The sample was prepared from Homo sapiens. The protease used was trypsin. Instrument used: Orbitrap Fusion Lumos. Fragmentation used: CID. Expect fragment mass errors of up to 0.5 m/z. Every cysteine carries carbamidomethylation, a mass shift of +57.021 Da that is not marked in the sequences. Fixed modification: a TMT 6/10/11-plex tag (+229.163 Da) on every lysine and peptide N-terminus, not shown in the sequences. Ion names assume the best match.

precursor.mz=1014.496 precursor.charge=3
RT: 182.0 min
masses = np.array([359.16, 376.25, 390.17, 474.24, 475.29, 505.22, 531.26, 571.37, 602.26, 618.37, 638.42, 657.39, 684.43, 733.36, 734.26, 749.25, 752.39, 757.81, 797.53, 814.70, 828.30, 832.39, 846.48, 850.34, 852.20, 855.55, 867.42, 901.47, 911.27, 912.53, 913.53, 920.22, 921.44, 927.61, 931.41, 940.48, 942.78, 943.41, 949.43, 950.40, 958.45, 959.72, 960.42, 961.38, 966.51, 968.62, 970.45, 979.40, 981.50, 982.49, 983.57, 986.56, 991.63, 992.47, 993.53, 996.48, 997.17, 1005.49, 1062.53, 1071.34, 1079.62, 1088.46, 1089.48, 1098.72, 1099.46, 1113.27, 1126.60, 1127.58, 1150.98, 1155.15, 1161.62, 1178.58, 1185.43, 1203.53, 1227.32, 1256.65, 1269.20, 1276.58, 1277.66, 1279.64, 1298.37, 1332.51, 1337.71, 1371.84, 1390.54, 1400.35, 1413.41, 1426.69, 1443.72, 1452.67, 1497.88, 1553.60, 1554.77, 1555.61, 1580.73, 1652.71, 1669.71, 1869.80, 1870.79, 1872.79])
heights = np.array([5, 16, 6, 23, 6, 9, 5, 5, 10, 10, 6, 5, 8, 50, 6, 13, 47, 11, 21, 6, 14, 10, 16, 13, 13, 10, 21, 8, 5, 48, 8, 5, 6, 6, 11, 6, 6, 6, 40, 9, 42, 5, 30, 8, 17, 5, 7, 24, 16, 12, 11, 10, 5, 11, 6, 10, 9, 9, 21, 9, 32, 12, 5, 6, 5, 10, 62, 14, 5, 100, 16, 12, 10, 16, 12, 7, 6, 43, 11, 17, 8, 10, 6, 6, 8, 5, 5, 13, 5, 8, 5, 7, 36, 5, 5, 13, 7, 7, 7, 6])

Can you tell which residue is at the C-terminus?
Arginine, R.

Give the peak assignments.
y3 +SQR 390.17, y4 +D 505.22, y5 +L 618.37, y6 +D 733.36, y7 +I 846.48, y8 +N 960.42, y10 +GA 1088.46, y11 +D 1203.53, y11++ 602.26, y12 +E 1332.51, y17++ 958.45, b3 +VIE 571.37, b4 +L 684.43, b5 +L 797.53, b6 +D 912.53, b8 +VD 1126.60, b10 +PN 1337.71, b11 +D 1452.67, b12 +Q 1580.73, b13++ +E 855.55, b19++ 1155.15, b21++ +DL 1269.20, y7-H2O 828.30, y8-NH3 943.41, y11-H2O 1185.43, y17-H2O++ 949.43, b15-H2O++ 968.62, b16-H2O++ 997.17, y6 M+1 734.26, b6 M+1 913.53, y8 M+1 961.38, b8 M+1 1127.58

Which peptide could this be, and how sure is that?
VIELLDVDPNDQEEDGANIDLDSQR [0.99]